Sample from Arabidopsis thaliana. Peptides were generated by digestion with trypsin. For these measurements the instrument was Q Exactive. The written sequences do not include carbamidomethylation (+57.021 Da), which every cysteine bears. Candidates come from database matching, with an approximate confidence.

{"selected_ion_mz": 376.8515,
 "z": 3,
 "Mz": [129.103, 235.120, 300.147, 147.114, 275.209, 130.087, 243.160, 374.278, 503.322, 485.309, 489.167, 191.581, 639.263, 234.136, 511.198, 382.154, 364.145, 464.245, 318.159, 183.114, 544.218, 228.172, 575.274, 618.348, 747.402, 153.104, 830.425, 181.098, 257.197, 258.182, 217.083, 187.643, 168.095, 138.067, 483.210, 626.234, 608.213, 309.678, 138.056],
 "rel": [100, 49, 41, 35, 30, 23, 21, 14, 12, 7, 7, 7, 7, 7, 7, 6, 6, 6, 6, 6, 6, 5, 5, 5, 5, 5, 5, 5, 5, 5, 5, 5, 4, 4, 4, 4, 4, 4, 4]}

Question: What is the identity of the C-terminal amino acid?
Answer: Residue: lysine (K).

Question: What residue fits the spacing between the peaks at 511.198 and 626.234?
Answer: A gap of 115.036 fits aspartate (D), residue mass 115.027.

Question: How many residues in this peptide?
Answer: 9 residues in total.

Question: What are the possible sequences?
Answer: HPM[Oxidation]EDEVKK 99%

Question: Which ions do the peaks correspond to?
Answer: 129.103 is y1-H2O, 235.120 is b2, 147.114 is y1, 275.209 is y2, 130.087 is y1-NH3, 243.160 is y4-H2O++, 374.278 is y3, 503.322 is y4, 485.309 is y4-H2O, 489.167 is PM[Oxidation]ED internal, 191.581 is b3++, 511.198 is b4, 382.154 is b3, 364.145 is b3-H2O, 318.159 is b3-CH4SO, 228.172 is VK internal, 618.348 is y5, 747.402 is y6, 830.425 is y7-CH4SO, 257.197 is y2-H2O, 258.182 is y2-NH3, 187.643 is y3++, 483.210 is b8-NH3++, 626.234 is b5, 608.213 is b5-H2O, 309.678 is y5++

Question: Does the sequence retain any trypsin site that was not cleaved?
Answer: The peptide has 1, after K8.

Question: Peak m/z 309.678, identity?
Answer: m/z: 309.678 | Ion: y5++ | Description: the last 5 residues (DEVKK), charge 2+